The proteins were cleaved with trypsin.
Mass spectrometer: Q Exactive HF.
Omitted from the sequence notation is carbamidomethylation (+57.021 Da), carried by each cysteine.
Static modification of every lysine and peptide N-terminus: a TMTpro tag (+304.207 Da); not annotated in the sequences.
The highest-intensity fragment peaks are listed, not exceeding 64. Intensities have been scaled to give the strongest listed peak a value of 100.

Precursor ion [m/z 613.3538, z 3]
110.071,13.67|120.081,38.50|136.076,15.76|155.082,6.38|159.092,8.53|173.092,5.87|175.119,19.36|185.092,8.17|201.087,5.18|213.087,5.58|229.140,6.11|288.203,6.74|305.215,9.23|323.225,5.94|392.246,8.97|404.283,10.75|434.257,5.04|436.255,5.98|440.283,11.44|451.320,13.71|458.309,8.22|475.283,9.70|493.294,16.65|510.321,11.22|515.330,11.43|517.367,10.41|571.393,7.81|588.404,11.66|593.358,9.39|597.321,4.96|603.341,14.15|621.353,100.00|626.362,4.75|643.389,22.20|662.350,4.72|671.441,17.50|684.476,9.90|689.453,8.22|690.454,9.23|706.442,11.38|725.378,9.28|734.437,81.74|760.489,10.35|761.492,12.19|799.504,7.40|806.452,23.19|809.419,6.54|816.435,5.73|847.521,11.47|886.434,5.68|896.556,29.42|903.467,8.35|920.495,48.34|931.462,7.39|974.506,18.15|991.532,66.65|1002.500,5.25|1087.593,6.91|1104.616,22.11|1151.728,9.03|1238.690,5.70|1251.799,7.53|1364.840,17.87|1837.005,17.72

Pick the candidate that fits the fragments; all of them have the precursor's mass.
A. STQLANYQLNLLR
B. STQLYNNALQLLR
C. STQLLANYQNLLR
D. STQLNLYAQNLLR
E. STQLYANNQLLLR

C - STQLLANYQNLLR.

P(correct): 0.99
Interpreted peaks:
| m/z | ion |
|---|---|
| 136.076 | imm Y |
| 175.119 | y1 |
| 288.203 | y2 |
| 305.215 | whole tag |
| 392.246 | b1 |
| 475.283 | b2-H2O |
| 493.294 | b2 |
| 515.330 | y4 |
| 593.358 | a3 |
| 603.341 | b3-H2O |
| 621.353 | b3 |
| 626.362 | y5-NH3 |
| 643.389 | y5 |
| 706.442 | a4 |
| 734.437 | b4 |
| 806.452 | y6 |
| 847.521 | b5 |
| 903.467 | y7-NH3 |
| 920.495 | y7 |
| 974.506 | y8-NH3 |
| 991.532 | y8 |
| 1087.593 | y9-NH3 |
| 1104.616 | y9 |